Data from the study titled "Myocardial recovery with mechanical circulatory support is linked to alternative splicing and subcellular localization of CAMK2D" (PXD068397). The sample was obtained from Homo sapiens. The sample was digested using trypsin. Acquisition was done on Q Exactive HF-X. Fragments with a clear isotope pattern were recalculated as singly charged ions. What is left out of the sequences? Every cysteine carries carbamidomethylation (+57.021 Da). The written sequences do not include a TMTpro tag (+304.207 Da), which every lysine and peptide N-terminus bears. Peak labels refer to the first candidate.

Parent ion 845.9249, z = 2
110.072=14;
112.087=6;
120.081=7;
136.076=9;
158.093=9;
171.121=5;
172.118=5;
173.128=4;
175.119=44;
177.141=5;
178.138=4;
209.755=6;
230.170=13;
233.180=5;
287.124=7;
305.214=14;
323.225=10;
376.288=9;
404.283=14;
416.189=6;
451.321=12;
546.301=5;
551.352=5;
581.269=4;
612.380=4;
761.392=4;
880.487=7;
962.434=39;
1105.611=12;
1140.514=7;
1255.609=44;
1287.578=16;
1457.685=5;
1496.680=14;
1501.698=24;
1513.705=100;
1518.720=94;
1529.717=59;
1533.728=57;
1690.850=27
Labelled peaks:
- 112.087: imm. R-NH3
- 120.081: imm. F
- 158.093: y1-NH3
- 175.119: y1
- 305.214: intact tag
- 376.288: a1
- 404.283: b1
- 551.352: b2
- 581.269: y5
- 880.487: b5
- 1140.514: y10
- 1287.578: y11
- 1690.850: parent
Shortlist:
- VFSQNMVGFSDR	0.70